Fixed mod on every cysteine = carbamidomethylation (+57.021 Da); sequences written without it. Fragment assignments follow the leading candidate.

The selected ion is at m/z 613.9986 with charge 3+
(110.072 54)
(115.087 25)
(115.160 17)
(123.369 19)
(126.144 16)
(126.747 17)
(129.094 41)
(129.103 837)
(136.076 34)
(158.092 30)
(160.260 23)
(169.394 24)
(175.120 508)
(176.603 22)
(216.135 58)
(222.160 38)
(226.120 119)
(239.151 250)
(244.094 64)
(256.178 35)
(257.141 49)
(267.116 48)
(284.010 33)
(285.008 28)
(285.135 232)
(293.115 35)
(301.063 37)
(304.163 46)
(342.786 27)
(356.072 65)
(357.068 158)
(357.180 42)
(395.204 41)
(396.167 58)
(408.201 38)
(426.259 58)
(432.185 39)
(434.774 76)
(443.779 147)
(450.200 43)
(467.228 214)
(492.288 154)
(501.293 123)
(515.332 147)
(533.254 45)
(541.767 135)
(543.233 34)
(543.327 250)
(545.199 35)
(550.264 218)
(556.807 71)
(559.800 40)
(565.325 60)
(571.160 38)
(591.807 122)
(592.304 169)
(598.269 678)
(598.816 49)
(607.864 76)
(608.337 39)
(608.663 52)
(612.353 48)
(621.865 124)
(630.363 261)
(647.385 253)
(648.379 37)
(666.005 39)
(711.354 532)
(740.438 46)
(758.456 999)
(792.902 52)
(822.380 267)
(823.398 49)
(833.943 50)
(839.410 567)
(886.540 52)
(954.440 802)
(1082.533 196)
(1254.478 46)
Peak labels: 136.076 -> immonium Y, 158.092 -> y1-NH3, 175.120 -> y1, 216.135 -> int(SK), 239.151 -> b2-NH3, 244.094 -> int(DQ), 256.178 -> b2, 293.115 -> int(YE), 304.163 -> y2, 357.180 -> int(DQI), 434.774 -> b8-H2O 2+, 443.779 -> b8 2+, 450.200 -> y3-NH3, 467.228 -> y3, 492.288 -> b9-H2O 2+, 501.293 -> b9 2+, 515.332 -> a5, 533.254 -> y8-NH3 2+, 541.767 -> y8 2+, 543.327 -> b5, 556.807 -> b10-NH3 2+, 565.325 -> b10 2+, 598.269 -> y4, 612.353 -> b6-H2O, 621.865 -> b11 2+, 630.363 -> b6, 711.354 -> y5, 740.438 -> b7-H2O, 758.456 -> b7, 792.902 -> y13 2+, 822.380 -> y6-NH3, 839.410 -> y6, 954.440 -> y7, 1082.533 -> y8
First choice: VRSSISKKDQIMYER (very strong)
Modifications: none
Molecular formula: C78H134N24O25S
Calculated monoisotopic mass: 1838.9673 Da
Precursor mass error: +3.6 ppm
Matched intensity: 67%
Bonds covered: 11 of 14
Protein's organism: Homo sapiens
Observed mass: 1838.974 Da
Order not fixed by the main ion series: V1-R2, S3-I5

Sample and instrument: organism=Homo sapiens. The proteins were cleaved with trypsin. Fragmented using HCD.